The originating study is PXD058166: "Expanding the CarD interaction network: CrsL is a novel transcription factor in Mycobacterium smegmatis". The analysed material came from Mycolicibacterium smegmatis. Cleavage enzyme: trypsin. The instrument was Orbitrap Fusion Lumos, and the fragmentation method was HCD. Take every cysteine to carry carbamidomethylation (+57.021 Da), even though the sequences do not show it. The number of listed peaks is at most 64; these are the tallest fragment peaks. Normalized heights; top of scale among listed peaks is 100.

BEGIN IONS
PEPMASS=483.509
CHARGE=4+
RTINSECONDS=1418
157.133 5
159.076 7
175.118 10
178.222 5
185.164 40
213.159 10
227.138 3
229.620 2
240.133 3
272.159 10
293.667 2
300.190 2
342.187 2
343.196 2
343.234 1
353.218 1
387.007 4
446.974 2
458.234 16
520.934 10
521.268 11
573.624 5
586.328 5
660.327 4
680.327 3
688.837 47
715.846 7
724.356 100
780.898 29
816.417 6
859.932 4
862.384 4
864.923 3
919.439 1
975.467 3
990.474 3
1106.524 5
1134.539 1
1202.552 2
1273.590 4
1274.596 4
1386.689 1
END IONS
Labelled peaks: 175.118 [y1 +R]; 458.234 [y4 +PAD]; 229.620 [y4++]; 586.328 [y5 +K]; 293.667 [y5++]; 1106.524 [y9]; 660.327 [y11++ +GR]; 688.837 [y12++ +G]; 724.356 [y13++ +A]; 780.898 [y14++ +I]; 520.934 [y14+++]; 816.417 [y15++ +A]; 859.932 [y16++ +S]; 573.624 [y16+++]; 213.159 [b2 +LV]; 300.190 [b3 +S]; 680.327 [y12-NH3++]; 715.846 [y13-NH3++]; 353.218 [b4-H2O]; 185.164 [a2]; 159.076 [int SA]; 272.159 [int SAI]; 342.187 [int AGGR]; 343.196 [int SAIA]; 521.268 [y14+++ 13C]
Suggested sequence: LVSAIAGGRPMYEKPADR
Confidence: high, 99%
Could also be: none
Bonds covered: 10 of 17
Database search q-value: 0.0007
Organism: Mycolicibacterium smegmatis
Measured neutral mass: 1930.007 Da
Residues whose order the peaks leave open: L1-V2, G8-R9, P10-E13, P15-D17